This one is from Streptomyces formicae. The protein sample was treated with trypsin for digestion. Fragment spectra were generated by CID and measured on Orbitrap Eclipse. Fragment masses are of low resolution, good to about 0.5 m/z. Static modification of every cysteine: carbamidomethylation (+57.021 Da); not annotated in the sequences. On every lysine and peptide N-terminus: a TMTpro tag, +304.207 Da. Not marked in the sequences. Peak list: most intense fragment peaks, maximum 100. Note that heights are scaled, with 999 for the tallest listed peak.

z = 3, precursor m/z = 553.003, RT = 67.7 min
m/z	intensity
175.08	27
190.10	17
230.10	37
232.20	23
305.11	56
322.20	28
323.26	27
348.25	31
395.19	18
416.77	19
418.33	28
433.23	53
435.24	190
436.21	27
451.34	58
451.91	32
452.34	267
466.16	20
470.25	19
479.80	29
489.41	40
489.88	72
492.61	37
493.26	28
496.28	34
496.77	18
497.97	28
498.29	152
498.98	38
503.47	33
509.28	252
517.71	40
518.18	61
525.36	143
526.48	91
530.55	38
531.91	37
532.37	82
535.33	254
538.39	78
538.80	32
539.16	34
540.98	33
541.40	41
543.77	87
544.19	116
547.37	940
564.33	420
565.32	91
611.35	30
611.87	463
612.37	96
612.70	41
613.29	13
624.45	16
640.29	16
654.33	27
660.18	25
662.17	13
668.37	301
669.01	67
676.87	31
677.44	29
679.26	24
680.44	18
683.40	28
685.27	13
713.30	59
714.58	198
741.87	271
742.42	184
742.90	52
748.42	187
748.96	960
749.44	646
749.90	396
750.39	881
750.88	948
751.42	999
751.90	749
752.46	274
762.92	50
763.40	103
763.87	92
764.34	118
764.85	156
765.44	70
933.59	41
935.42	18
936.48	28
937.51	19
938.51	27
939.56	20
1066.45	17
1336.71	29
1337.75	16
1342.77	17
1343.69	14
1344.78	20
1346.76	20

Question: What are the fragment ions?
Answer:
- y1+, 175.08
- y2+, 322.20
- y3-NH3+, 418.33
- b1+, 433.23
- y3+, 435.24
- y3+ 13C, 436.21
- b3++, 489.88
- y4+, 564.33
- y4+ 13C, 565.32
- b5++, 611.87
- b6++, 668.37
- y5+, 679.26
- b7++, 741.87

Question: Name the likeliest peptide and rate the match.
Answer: QIKDEIFR [99%]

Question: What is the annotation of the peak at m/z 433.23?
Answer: The identity of the m/z 433.23 peak is b1+: the first residue (Q), charge 1+.

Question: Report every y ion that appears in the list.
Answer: y1, y2, y3, y4 and y5.

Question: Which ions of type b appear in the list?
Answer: b1, b3, b5, b6 and b7.